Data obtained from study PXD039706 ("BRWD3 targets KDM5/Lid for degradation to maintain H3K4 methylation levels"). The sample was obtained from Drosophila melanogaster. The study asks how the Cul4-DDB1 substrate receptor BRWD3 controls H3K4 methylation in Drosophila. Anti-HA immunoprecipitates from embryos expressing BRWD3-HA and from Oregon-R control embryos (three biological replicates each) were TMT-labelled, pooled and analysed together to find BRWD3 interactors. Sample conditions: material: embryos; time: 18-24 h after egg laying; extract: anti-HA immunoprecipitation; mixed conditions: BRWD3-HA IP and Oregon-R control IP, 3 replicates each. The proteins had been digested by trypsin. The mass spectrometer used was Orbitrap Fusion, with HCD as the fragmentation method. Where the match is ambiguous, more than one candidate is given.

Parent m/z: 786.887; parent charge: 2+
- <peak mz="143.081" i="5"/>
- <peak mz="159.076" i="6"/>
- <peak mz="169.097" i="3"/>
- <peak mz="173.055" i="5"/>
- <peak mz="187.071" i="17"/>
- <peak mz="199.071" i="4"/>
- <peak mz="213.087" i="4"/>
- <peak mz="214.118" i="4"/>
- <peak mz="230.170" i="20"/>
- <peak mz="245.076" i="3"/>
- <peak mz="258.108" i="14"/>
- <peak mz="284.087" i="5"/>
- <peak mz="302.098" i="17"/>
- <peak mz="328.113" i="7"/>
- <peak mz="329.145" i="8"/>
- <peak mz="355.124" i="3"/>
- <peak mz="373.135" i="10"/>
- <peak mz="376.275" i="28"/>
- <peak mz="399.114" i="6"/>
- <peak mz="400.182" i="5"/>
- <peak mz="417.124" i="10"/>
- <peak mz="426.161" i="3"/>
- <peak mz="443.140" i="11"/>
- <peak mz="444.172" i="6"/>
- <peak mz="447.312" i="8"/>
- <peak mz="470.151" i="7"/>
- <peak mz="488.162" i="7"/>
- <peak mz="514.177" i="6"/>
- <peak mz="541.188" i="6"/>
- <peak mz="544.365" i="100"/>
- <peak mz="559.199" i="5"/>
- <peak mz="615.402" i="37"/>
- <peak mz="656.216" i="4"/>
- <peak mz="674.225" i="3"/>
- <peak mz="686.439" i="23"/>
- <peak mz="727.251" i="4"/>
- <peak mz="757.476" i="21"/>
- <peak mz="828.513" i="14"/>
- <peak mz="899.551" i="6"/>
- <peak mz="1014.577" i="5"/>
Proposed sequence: DGEDAADAAAAAPAK[TMT6plex] (99%)
Chemical formula: C62[13C]4H106N17[15N]O26
Monoisotopic mass: 1571.7630 Da
Bond coverage: 13 of 14
Taxon: Drosophila melanogaster
Order not fixed by the main ion series: D1-G2
Fragment assignments: y1 at 376.275 | y2 at 447.312 | y3 at 544.365 | y4 at 615.402 | y5 at 686.439 | y6 at 757.476 | y7 at 828.513 | y8 at 899.551 | y9 at 1014.577 | b2 at 173.055 | b3 at 302.098 | b4 at 417.124 | b5 at 488.162 | b6 at 559.199 | b7 at 674.225 | b3-H2O at 284.087 | b4-H2O at 399.114 | b5-H2O at 470.151 | b6-H2O at 541.188 | b7-H2O at 656.216 | b8-H2O at 727.251 | int(AA) at 143.081 | int(GE-CO) at 159.076 | int(AP) at 169.097 | int(GE) at 187.071 | int(AAA) at 214.118 | int(ED) at 245.076 | int(DAA) at 258.108 | int(AADA) at 329.145 | int(GEDA) at 373.135 | intact tag at 230.170